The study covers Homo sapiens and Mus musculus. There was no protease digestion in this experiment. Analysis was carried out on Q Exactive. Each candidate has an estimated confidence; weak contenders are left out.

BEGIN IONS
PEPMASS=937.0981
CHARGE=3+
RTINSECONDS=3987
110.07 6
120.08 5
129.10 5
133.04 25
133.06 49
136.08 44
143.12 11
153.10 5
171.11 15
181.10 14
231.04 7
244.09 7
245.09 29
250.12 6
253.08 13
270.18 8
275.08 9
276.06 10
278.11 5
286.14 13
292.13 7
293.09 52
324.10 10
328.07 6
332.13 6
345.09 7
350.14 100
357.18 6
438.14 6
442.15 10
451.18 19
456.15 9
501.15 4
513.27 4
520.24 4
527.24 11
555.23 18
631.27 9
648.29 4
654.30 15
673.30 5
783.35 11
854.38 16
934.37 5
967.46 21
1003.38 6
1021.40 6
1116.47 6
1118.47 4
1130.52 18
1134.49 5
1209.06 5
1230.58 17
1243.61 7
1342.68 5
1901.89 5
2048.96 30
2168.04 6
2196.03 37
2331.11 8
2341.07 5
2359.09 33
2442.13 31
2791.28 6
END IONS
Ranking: {"C[Carbamidomethyl]GSHLVEALYLVC[Carbamidomethyl]GERGFFYTPM[Oxidation]S": "very strong, 99%"}
Intensity explained: 63%; Bonds covered: 15 of 23; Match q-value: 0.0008; Protein match: Insulin-2 (Ins2, P01326); Position in protein: 31-54; Neutral mass: 2808.272 Da; Residues whose order the peaks leave open: C1-H4, C13-G17, M23-S24
Annotated peaks: 350.14 -> y3 | 136.08 -> imm Y | 2196.03 -> b19 | 2359.09 -> b20 | 2442.13 -> b21-H2O | 2048.96 -> b18 | 245.09 -> internal PM[Oxidation] | 133.04 -> a1 | 967.46 -> b9 | 451.18 -> y4 | 1130.52 -> b10 | 555.23 -> b5 | 1230.58 -> b21++ | 854.38 -> b8 | 654.30 -> b6 | 286.14 -> y3-CH4SO | 253.08 -> y2 | 783.35 -> b7 | 527.24 -> a5 | 442.15 -> b4 | 2331.11 -> a20 | 1243.61 -> b11 | 110.07 -> imm H | 2168.04 -> a19 | 332.13 -> y3-H2O | 120.08 -> imm F | 2341.07 -> b20-H2O | 1342.68 -> b12 | 1901.89 -> b17